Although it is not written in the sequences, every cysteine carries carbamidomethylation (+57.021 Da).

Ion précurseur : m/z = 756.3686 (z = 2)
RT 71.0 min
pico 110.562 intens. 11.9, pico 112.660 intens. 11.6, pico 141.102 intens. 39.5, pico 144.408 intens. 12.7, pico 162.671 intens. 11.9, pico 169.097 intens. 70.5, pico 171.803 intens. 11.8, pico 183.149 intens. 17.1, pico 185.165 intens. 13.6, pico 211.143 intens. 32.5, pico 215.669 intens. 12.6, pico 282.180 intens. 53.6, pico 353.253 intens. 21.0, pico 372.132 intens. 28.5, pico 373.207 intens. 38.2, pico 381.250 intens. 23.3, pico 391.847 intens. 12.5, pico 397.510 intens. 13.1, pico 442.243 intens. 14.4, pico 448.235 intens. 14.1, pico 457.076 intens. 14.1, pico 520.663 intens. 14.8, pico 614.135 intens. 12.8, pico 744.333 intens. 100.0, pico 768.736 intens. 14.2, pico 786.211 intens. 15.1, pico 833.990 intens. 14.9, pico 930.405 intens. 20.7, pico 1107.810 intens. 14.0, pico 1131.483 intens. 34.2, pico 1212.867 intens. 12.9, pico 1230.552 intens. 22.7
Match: APLVNSWPCNPEK, 99%
Formula: C67H102N18O20S
Precursor error: -0.8 ppm
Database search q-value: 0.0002
Source protein: phosphoenolpyruvate carboxykinase (GTP) (LOC115570473, A0A671VR66)
Neutral mass: 1510.723 Da
Peak annotations:
m/z 744.333: y6+
m/z 169.097: b2+
m/z 282.180: b3+
m/z 141.102: a2+
m/z 373.207: y3+
m/z 1131.483: y9+
m/z 211.143: int. PL
m/z 372.132: int. PCN
m/z 381.250: b4+
m/z 1230.552: y10+
m/z 353.253: a4+
m/z 930.405: y7+
m/z 183.149: int. PL-CO

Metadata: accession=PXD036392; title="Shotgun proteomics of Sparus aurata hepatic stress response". The sample under study is from Sparus aurata. Sample details: material: liver; trial: net handling; time: 45 days. enzyme=trypsin. Tandem mass spectra were obtained on Q Exactive.